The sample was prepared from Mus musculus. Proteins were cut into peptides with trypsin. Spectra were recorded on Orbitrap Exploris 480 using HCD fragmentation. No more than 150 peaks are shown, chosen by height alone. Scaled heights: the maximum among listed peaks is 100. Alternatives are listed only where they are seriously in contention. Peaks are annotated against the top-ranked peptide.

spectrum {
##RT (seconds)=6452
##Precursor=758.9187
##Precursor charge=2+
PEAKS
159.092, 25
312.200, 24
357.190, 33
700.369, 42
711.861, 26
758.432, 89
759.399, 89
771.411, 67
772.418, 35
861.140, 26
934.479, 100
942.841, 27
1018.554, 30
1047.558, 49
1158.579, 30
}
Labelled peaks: {"700.369": "y8", "771.411": "y9 +A", "934.479": "y10 +Y", "1047.558": "y11 +L", "357.190": "b3 +VWA", "159.092": "immonium W", "772.418": "y9 M+1"}
Putative IDs: {"VWALLYAGGPSGVAR": "90%"}
PTMs: none | Elemental formula: C71H109N19O18 | Calculated mass: 1515.8198 Da | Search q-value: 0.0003 | From protein: Docking protein 3 (Dok3, Q9QZK7) | Position in protein: 28-42